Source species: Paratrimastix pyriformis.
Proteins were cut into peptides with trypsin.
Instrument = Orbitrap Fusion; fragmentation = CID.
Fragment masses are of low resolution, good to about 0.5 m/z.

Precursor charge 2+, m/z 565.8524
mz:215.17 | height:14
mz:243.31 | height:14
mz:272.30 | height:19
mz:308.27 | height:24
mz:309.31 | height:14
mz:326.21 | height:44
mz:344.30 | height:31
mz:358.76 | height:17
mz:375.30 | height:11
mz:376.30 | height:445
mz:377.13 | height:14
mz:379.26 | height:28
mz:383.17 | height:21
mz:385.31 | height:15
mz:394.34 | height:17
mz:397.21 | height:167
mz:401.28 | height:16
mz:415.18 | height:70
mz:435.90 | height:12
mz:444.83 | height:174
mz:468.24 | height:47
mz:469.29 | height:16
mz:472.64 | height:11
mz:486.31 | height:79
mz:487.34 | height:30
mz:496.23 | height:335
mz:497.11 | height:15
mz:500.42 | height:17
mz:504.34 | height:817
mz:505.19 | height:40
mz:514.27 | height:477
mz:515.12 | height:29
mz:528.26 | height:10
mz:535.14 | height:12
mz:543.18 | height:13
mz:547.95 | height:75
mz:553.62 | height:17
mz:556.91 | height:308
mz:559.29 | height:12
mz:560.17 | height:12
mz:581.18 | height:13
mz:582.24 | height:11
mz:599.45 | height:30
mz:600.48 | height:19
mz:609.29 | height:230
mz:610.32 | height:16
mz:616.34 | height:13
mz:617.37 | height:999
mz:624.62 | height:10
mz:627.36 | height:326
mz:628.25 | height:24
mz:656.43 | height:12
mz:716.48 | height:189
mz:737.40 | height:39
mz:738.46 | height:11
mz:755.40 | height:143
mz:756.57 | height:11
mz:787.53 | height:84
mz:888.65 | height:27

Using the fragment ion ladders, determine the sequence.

Precursor neutral mass is 1129.690 Da (m/z 565.8524, charge state 2+).

Stepping through the y ions from the C-terminus, beginning from water plus a proton (19.018):
y1 376.30: +357.28 = K(+229.16)
y2 504.34: +128.04 = Q
y3 617.37: +113.03 = L/I
y4 716.48: +99.11 = V
y5 787.53: +71.05 = A
y6 888.65: +101.12 = T
Step from the final y ion to the whole peptide (MH+): 242.05 = possibly E + L/I, or N + Q (order not shown)

b ions: N-terminus first, starting mass one proton (1.007):
b 344.30: +343.29 = an open gap
b 415.18: +70.88 = A
b 514.27: +99.09 = V
b 627.36: +113.09 = L/I
b 755.40: +128.04 = Q
End of the b ladder to MH+ - H2O: 357.29 = K(+229.16)

From these steps alone: <gap 242.05>TAVLQK(tmt). L is written for L/I.

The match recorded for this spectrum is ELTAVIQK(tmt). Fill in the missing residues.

Gap 242.05 -> EL (242.127)
Total: 1129.691 Da calculated, 1129.690 Da from the precursor.

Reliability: 99%
Explained peaks:
* 326.21 = b3-H2O
* 344.30 = b3
* 376.30 = y1
* 377.13 = y1 13C
* 397.21 = b4-H2O
* 415.18 = b4
* 444.83 = y6 2+
* 496.23 = b5-H2O
* 497.11 = b5-H2O 13C
* 504.34 = y2
* 505.19 = y2 13C
* 514.27 = b5
* 515.12 = b5 13C
* 556.91 = precursor-H2O 2+
* 609.29 = b6-H2O
* 610.32 = b6-H2O 13C
* 617.37 = y3
* 627.36 = b6
* 628.25 = b6 13C
* 716.48 = y4
* 737.40 = b7-H2O
* 755.40 = b7
* 756.57 = b7 13C
* 787.53 = y5
* 888.65 = y6